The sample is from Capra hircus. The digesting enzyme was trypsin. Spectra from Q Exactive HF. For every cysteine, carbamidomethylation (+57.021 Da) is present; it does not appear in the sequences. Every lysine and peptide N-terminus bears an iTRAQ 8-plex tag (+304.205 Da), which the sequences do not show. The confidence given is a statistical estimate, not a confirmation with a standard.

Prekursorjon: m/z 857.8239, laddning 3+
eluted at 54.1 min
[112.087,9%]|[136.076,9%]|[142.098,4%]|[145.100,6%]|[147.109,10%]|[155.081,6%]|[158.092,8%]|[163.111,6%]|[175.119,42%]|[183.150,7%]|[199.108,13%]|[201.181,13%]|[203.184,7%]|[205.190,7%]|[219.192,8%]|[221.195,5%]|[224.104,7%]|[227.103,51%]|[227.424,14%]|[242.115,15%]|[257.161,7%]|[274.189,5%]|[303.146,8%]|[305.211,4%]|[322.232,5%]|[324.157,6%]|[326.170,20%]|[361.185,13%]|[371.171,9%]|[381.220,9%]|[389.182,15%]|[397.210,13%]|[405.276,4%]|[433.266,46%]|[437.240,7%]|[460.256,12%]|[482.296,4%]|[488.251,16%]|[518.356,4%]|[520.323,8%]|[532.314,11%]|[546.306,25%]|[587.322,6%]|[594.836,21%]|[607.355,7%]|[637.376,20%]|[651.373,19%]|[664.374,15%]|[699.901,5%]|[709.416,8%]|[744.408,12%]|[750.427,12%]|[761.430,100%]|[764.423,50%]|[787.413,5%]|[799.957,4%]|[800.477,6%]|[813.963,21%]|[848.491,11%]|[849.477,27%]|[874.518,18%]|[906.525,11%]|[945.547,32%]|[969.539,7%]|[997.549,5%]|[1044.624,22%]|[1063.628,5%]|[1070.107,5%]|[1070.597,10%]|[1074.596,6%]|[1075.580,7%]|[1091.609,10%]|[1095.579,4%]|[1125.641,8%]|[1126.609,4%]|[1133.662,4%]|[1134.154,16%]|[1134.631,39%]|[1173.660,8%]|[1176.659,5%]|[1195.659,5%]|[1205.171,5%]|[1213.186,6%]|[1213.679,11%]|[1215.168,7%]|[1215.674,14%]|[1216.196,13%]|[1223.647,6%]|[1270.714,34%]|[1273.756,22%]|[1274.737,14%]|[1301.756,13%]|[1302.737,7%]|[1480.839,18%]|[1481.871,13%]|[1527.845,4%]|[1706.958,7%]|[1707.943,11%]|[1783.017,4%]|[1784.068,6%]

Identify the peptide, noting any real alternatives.
QLYRPEPLPEVALPGSFVVR (secure, 99%)

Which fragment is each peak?
y(1) at 175.119, y(2) at 274.189, y(4) at 520.323, y(5) at 607.355, y(6) at 664.374, y(7) at 761.430, y(7)++ at 381.220, y(8) at 874.518, y(9) at 945.547, y(10) at 1044.624, y(11) at 1173.660, y(12) at 1270.714, y(14) at 1480.839, y(16) at 1706.958, y(19)++ at 1070.107, b(1) at 433.266, b(3) at 709.416, b(6) at 1091.609, b(6)++ at 546.306, b(7)++ at 594.836, b(8) at 1301.756, b(8)++ at 651.373, b(9)++ at 699.901, b(10) at 1527.845, b(10)++ at 764.423, b(11)++ at 813.963, b(12)++ at 849.477, y(1)-NH3 at 158.092, y(2)-NH3 at 257.161, y(7)-NH3 at 744.408, b(4)-NH3 at 848.491, b(6)-NH3 at 1074.596, a(1) at 405.276, a(2) at 518.356, a(8) at 1273.756, PG internal at 155.081, PE-CO internal at 199.108, PGS-H2O internal at 224.104, PE internal at 227.103, PGS internal at 242.115, PEP internal at 324.157, PEV internal at 326.170, PGSF internal at 389.182, PEVA internal at 397.210, PEPL internal at 437.240, PGSFV internal at 488.251, PGSFVV internal at 587.322, R-NH3 immonium at 112.087, Y immonium at 136.076, intact tag at 305.211

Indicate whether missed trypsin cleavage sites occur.
Count: 0.